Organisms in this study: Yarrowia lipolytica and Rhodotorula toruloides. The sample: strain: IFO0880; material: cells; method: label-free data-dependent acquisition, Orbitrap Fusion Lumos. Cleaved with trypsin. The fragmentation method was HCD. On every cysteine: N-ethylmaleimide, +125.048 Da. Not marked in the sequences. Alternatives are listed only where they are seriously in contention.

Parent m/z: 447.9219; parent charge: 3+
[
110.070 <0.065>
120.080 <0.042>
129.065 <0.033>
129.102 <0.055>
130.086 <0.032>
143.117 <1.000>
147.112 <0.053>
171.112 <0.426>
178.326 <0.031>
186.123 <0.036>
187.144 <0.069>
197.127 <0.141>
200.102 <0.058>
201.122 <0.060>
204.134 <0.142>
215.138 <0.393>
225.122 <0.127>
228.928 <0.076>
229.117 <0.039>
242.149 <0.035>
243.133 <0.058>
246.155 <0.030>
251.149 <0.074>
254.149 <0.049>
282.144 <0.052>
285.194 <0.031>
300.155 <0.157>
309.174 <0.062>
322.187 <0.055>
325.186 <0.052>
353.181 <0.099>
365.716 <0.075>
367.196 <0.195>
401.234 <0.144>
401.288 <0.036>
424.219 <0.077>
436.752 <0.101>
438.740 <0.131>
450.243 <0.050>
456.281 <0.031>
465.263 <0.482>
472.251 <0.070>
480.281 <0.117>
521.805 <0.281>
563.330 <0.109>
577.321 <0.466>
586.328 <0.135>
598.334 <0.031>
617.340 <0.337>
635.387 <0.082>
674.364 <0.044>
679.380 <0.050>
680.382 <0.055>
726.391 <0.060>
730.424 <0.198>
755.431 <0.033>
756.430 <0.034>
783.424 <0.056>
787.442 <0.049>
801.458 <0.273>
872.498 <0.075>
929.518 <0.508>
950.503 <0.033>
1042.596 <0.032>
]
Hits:
1. AVELGAAIHLYGK, 0.99
Modifications: none
Calculated mass: 1340.7452 Da
Bond coverage: 11 of 12
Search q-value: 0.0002
Annotated peaks: immonium H 110.070; int GA 129.065; y1-H2O 129.102; y1-NH3 130.086; a2 143.117; y1 147.112; b2 171.112; y2-H2O 186.123; int GAA 200.102; int VE-CO 201.122; y2 204.134; int EL-CO 215.138; int EL-H2O 225.122; int VE 229.117; int LGA 242.149; int EL 243.133; int IH 251.149; b3-H2O 282.144; b3 300.155; y5(2+) 309.174; int AIH 322.187; y6(2+) 365.716; y3 367.196; y7(2+) 401.234; y8(2+) 436.752; y9(2+) 465.263; y4 480.281; y10(2+) 521.805; y11-H2O(2+) 577.321; y11(2+) 586.328; y5 617.340; y6 730.424; y7 801.458; y8 872.498; y9 929.518; y10 1042.596